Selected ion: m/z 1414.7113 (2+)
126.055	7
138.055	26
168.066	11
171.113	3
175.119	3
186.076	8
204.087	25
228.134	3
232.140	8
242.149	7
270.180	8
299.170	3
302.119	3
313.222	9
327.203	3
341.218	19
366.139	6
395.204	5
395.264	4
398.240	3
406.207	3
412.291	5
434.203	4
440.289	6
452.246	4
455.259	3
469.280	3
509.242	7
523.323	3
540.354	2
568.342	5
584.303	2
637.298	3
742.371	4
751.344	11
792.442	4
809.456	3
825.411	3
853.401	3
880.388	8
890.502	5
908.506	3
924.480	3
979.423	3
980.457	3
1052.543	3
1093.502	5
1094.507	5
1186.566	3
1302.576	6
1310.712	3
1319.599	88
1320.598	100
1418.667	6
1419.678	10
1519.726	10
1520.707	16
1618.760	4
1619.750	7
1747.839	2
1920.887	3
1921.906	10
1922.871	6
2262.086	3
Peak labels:
175.119	y1
232.140	y2
242.149	int GLA
270.180	b3
299.170	int AVQ
313.222	a4
341.218	b4
395.204	y3
412.291	a5
440.289	b5
509.242	y4
568.342	b6
637.298	y5
751.344	y6
809.456	b9
880.388	y7
890.502	b10-H2O
908.506	b10
1093.502	y9
1094.507	y9 isotope
1186.566	y22-NH3++
1302.576	y11-NH3
1319.599	y11
1320.598	y11 isotope
1418.667	y12
1419.678	y12 isotope
1519.726	y13
1618.760	y14
1619.750	y14 isotope
1920.887	y17
Candidate: VGLAVQGPSVSSQVTVPENVENQNYGR, almost certain, 99%
Modified residues: none; Precursor error: -0.7 ppm; Matched intensity: 66%; Source protein: Low-density lipoprotein receptor-related protein 2 (Lrp2, A2ARV4); Taxon: Mus musculus; Measured neutral mass: 2827.408 Da; Residues the ladder does not order: V1-L3, G7-S9, S11-Q13, P17-E18, N19-V20

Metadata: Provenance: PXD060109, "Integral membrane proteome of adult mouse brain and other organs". Taxon: Mus musculus. Experimental condition: genotype: wild type; material: kidney; extract: integral membrane fraction (carbonate-extracted); time: adult. The protein sample was treated with trypsin for digestion.